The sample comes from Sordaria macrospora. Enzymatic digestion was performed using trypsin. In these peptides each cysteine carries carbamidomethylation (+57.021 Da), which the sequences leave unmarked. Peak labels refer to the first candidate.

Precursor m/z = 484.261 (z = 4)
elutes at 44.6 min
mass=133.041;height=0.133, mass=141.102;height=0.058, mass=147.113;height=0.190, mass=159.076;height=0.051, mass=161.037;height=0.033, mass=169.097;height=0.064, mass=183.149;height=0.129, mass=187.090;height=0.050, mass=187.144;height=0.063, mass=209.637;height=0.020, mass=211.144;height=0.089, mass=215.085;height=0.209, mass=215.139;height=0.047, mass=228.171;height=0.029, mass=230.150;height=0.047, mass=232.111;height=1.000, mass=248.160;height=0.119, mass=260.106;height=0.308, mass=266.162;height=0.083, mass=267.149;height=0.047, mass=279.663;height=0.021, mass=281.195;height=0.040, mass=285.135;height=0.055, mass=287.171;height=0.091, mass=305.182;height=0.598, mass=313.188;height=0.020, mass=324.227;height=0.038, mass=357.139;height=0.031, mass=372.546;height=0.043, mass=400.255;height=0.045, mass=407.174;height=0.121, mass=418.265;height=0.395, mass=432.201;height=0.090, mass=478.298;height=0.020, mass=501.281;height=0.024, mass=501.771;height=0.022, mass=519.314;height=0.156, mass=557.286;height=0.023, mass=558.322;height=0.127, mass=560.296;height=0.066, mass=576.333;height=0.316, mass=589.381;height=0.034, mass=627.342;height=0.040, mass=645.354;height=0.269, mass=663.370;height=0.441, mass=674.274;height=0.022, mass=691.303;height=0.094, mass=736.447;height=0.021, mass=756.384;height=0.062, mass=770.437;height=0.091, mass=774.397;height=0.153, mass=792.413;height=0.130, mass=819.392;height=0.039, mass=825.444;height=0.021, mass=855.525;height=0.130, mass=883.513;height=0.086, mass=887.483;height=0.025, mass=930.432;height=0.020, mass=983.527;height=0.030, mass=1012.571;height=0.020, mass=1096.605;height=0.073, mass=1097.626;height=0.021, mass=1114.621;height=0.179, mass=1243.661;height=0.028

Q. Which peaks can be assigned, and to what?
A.
| m/z | ion |
|---|---|
| 133.041 | a1 |
| 147.113 | y1 |
| 159.076 | int. GT |
| 183.149 | int. PL-CO |
| 187.144 | int. TL-CO |
| 209.637 | y4(2+) |
| 211.144 | int. PL |
| 215.139 | int. TL |
| 230.150 | y2-H2O |
| 232.111 | a2 |
| 248.160 | y2 |
| 260.106 | b2 |
| 266.162 | int. HK |
| 279.663 | y6-H2O(2+) |
| 285.135 | int. FH |
| 287.171 | y3-H2O |
| 305.182 | y3 |
| 324.227 | int. PLL |
| 400.255 | y4-H2O |
| 407.174 | b3 |
| 418.265 | y4 |
| 432.201 | int. FFH |
| 501.281 | y10-NH3(2+) |
| 519.314 | y5 |
| 558.322 | y11(2+) |
| 560.296 | int. FFHK |
| 576.333 | y6 |
| 645.354 | y7-H2O |
| 663.370 | y7 |
| 691.303 | b5 |
| 774.397 | y8-H2O |
| 792.413 | y8 |
| 819.392 | b6 |
| 1097.626 | y11-H2O |

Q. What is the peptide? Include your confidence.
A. CVFFHKPLLESGTLGTK - almost certain

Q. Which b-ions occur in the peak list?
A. b2, b3, b5 and b6.

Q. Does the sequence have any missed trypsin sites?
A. No missed sites.